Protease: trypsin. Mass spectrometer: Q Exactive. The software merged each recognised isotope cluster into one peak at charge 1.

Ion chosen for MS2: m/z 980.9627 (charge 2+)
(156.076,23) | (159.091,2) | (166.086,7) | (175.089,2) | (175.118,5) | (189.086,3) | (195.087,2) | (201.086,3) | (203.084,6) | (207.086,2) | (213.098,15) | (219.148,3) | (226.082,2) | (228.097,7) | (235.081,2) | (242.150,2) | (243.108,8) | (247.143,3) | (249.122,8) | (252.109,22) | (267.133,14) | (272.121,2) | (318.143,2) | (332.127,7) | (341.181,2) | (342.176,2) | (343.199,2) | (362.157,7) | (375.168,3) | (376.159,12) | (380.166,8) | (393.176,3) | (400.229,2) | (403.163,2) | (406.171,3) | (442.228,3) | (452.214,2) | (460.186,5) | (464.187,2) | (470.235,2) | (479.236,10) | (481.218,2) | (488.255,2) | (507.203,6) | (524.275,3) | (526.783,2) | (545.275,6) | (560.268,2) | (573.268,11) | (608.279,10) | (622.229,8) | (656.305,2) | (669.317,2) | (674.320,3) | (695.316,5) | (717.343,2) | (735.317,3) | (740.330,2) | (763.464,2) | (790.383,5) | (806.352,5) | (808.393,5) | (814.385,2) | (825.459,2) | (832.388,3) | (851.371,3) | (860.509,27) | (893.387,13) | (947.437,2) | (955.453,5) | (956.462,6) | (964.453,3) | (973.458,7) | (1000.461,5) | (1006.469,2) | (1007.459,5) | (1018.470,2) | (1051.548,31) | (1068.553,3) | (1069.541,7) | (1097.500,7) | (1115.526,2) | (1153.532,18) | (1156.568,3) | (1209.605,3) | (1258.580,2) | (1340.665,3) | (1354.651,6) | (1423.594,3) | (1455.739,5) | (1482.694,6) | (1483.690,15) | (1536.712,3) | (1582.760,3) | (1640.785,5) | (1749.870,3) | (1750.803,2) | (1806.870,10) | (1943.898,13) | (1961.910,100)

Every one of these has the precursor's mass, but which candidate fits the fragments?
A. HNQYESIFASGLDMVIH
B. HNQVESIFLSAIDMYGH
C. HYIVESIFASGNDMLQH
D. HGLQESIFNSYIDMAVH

HNQVESIFLSAIDMYGH (B). The b and y ions that match come to 5 for A, 19 for B, 2 for C and 2 for D.

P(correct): 99%
Peak identities: y1 (156.076), b2 (252.109), y10 (1153.532), y2 (213.098), y8 (893.387), y3 (376.159), b4 (479.236), y16-NH3 (1806.870), b5 (608.279), y5 (622.229), b3 (380.166), b3-H2O (362.157), y13 (1482.694), y4 (507.203), b7 (808.393), b6 (695.316), b7-H2O (790.383), y7 (806.352), b8 (955.453), b9 (1068.553), b11-NH3 (1209.605), y6 (735.317), int(NQV) (342.176), y9 (1006.469), y2-H2O (195.087), b2-NH3 (235.081)